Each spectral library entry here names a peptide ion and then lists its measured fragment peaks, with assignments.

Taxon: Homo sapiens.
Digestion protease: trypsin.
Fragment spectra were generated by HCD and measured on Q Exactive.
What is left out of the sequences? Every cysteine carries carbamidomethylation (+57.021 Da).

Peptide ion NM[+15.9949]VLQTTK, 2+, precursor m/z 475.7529
100.040 12
101.071 18 imm. Q
120.081 4
125.071 5
129.102 48 y1-H2O
130.086 46 y1-NH3
131.118 5
136.039 5
139.050 13
147.113 46 y1
153.066 17
154.049 4
155.117 4
164.034 9
170.092 59
175.107 4
181.061 100
182.068 23
185.092 10
185.165 9
193.097 12
198.087 37 b2-CH4SO
203.103 4
212.102 11
213.159 9
219.116 9
221.092 54
230.113 9
230.150 9 y2-H2O
235.108 22
242.149 19
245.059 20 b2-NH3
248.160 41 y2
252.134 22
262.085 63 b2
263.101 14
280.129 5
297.155 10 b3-CH4SO
299.105 5
327.101 6
341.217 10 int. VLQ
343.197 5 int. LQT
348.190 11
349.208 53 y3
361.154 11 b3
365.218 4
376.185 4
386.729 5
414.233 12
417.720 4
426.233 4
426.726 33
435.239 11
442.224 4
459.256 20 y4-H2O
460.241 25 y4-NH3
478.266 5
504.248 5
572.336 4 y5-H2O
590.261 4
590.351 84 y5
600.335 4
689.420 46 y6
699.398 11
Probability: 0.99

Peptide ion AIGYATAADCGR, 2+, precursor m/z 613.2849
114.290 8
120.081 10
129.065 9
129.102 66
130.177 8
136.076 96 imm. Y
143.731 8
157.134 100 a2
175.119 43 y1
185.128 59 b2
193.096 12 int. GY-CO
217.778 8
221.092 17 int. GY
242.149 33 b3
258.105 8 int. AAD
292.129 31 int. GYA
392.169 50 y3
447.455 15
578.233 13 y5
750.317 43 y7
777.386 12
821.351 36 y8
874.430 11
875.458 12
875.642 12
898.658 9
994.497 11
1041.432 19 y10
Probability: 0.99